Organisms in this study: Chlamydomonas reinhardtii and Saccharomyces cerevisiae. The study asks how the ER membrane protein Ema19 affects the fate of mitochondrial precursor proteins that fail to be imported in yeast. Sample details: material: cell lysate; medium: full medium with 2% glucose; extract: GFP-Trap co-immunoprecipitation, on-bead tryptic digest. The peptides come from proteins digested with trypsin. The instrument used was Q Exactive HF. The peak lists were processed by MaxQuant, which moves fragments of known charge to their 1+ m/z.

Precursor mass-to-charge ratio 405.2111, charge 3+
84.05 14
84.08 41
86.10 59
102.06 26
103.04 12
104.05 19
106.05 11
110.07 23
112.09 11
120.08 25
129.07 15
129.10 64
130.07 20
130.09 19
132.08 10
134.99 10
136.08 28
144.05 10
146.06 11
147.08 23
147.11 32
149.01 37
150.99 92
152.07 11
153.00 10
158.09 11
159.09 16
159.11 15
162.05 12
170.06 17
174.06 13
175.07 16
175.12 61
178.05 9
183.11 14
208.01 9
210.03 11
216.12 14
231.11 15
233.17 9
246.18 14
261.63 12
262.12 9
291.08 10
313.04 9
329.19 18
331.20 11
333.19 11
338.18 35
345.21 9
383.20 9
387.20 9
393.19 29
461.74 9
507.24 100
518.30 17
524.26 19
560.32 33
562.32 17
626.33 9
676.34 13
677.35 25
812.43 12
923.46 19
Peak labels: {"147.11": "y1", "246.18": "y2", "626.33": "y5", "812.43": "y7", "175.07": "b2", "129.10": "y1-H2O", "130.09": "y1-NH3", "923.46": "y8-NH3", "461.74": "y8-H2O 2+", "147.08": "a2", "84.05": "E-H2O immonium", "84.08": "K-NH3 immonium", "102.06": "E immonium", "110.07": "H immonium"}
First choice: SSVQSVHNEVK (probable, 90%)
Mods: none; Formula: C50H84N16O19; Calculated mass: 1212.6099 Da; Cleavages seen: 5 of 10; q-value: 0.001; Protein's organism: Saccharomyces cerevisiae; Observed mass: 1212.611 Da; Residues whose order the peaks leave open: V3-Q4, S5-V6, H7-E9